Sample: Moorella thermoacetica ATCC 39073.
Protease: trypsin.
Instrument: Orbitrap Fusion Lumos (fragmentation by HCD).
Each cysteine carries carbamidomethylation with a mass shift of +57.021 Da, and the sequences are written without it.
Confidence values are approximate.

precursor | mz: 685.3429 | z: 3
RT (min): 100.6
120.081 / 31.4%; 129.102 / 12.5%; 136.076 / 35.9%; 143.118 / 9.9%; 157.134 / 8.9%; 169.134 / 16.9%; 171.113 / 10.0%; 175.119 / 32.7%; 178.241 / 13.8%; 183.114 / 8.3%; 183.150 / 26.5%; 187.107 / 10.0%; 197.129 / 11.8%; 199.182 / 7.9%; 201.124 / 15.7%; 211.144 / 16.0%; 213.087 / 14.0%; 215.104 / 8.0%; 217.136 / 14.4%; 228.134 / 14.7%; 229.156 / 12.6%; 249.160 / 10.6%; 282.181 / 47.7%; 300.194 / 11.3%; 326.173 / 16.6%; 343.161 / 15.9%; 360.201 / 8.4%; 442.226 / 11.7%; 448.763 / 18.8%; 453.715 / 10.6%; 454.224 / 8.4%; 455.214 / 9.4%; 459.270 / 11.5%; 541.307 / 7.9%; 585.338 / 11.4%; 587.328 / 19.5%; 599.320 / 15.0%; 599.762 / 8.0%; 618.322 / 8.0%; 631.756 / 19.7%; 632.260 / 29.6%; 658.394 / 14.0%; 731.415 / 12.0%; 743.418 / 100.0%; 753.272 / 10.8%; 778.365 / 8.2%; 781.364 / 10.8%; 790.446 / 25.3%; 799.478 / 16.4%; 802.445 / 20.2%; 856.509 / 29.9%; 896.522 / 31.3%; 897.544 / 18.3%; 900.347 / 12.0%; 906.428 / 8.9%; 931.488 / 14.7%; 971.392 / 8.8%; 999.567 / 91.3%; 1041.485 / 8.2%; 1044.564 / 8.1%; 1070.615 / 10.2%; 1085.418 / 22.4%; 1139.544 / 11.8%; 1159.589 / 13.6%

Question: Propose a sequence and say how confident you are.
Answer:
- SPEM[Oxidation]EYFANLIGVQVQGR	90%

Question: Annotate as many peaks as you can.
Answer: 175.119 = y1, 360.201 = y3, 459.270 = y4, 587.328 = y5, 743.418 = y7, 856.509 = y8, 753.272 = b6, 900.347 = b7, 971.392 = b8, 1085.418 = b9, 120.081 = immonium F, 136.076 = immonium Y

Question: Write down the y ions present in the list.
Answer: y1, y3, y4, y5, y7 and y8.

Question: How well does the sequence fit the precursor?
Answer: The calculated m/z is 685.3386, so the error is +6.3 ppm.

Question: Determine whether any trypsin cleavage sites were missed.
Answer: None present.